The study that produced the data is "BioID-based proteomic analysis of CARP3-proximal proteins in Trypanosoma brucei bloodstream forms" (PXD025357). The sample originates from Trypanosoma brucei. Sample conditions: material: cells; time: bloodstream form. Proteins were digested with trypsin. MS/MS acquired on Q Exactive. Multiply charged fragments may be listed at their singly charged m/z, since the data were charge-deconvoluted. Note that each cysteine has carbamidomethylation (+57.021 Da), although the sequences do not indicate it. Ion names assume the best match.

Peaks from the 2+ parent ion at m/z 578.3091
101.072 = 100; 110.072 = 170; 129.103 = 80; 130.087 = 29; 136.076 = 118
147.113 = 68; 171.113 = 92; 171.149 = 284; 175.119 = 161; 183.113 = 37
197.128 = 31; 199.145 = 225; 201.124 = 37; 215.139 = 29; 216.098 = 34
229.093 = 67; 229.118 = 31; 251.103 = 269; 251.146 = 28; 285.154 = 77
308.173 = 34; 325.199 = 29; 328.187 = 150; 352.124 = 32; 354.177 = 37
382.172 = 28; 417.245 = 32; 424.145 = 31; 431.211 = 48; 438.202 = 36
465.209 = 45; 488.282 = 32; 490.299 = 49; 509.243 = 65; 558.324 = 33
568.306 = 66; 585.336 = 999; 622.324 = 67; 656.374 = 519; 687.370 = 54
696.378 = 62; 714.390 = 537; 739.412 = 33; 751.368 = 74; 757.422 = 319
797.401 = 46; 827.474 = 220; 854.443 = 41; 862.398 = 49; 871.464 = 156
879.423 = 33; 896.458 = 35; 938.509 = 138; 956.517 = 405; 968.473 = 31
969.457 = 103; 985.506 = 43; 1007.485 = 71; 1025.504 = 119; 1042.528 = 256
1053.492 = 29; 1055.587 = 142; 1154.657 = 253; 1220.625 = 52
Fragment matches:
171.113: b2
285.154: b3
325.199: internal PAR
382.172: b4-NH3
417.245: y3
488.282: y4
568.306: y5-NH3
585.336: y5
656.374: y6
739.412: y7-H2O
757.422: y7
854.443: y8-NH3
871.464: y8
968.473: y9-NH3
985.506: y9
1025.504: y10-NH3
1042.528: y10
Candidate: IGNNTAPARLE - confident
Modified residues: none | Precursor mass error: -0.6 ppm | Source protein: 73 kDa paraflagellar rod protein (Tb03.26J7.510, Q580L2) | Residues: 579-589 | Measured neutral mass: 1154.604 Da | Order taken from the database: R9-E11